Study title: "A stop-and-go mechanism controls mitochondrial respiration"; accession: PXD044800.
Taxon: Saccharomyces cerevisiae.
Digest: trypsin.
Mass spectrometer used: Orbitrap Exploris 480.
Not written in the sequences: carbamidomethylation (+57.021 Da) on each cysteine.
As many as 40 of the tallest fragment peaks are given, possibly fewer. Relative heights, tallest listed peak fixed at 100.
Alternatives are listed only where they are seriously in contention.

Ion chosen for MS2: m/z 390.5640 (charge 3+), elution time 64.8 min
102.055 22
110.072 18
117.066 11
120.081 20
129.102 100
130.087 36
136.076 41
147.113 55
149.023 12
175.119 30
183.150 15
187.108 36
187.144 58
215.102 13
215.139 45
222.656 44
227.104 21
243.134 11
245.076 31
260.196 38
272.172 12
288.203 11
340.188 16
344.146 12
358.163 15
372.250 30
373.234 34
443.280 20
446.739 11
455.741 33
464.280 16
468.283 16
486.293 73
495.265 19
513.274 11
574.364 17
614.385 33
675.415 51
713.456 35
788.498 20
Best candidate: LEN(deam)VVKPEIK
Conf.: 0.99
Lower-ranked matches: nothing close
Error: -0.1 ppm
Bond coverage: 7 of 9
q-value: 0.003
Source protein: ATP synthase subunit 5, mitochondrial (ATP5, P09457)
Location: 172-181
Species: Saccharomyces cerevisiae
Precursor neutral mass: 1168.670 Da
Stretches of unproven order: L1-E2, P7-E8
Labelled peaks: 129.10 is y1-H2O, 486.29 is y4, 147.11 is y1, 215.14 is a2, 260.20 is y2, 130.09 is y1-NH3, 713.46 is y6, 614.39 is y5, 455.74 is b8++, 102.06 is Imm-E, 464.28 is y8++, 340.19 is internal PEI, 468.28 is y4-H2O, 358.16 is b3, 344.15 is internal EN(deam)V, 446.74 is b8-H2O++, 243.13 is b2